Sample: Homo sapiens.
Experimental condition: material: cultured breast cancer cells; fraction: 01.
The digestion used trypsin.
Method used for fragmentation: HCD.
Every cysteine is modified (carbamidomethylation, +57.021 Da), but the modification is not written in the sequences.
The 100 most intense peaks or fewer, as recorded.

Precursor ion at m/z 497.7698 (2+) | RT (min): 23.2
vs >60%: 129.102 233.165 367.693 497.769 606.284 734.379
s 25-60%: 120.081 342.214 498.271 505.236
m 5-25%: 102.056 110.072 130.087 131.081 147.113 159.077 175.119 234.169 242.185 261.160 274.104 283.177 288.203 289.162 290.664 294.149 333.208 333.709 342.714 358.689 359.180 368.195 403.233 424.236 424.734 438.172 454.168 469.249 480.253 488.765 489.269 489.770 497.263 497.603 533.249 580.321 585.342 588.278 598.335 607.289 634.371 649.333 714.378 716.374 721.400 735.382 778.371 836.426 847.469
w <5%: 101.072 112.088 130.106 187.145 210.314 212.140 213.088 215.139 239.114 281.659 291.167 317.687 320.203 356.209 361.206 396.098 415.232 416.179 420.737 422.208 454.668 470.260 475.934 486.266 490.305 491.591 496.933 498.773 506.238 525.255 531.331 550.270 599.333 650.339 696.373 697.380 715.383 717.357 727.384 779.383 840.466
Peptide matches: {"FLKTSENR": "99%"}
Chemical formula: C43H71N13O14; Calculated mass: 993.5243 Da; Precursor error: +0.7 ppm; Explained intensity: 60%; Protein's organism: Homo sapiens; Observed mass: 993.525 Da
Peak identities:
102.056	immonium E
112.088	immonium R-NH3
120.081	immonium F
175.119	y(1)
233.165	a(2)
234.169	a(2) 13C
242.185	LK internal
261.160	b(2)
289.162	y(2)
358.689	y(6)-H2O 2+
359.180	y(6)-NH3 2+
367.693	y(6) 2+
368.195	y(6) 2+ 13C
415.232	y(7)-H2O 2+
424.236	y(7) 2+
424.734	y(7) 2+ 13C
488.765	p-H2O 2+
489.269	p-H2O 2+ 13C
489.770	p-H2O 2+ 13C2
490.305	b(4)
497.769	p 2+
498.271	p 2+ 13C
498.773	p 2+ 13C2
505.236	y(4)
506.238	y(4) 13C
588.278	y(5)-H2O
606.284	y(5)
607.289	y(5) 13C
716.374	y(6)-H2O
717.357	y(6)-NH3
734.379	y(6)
735.382	y(6) 13C
847.469	y(7)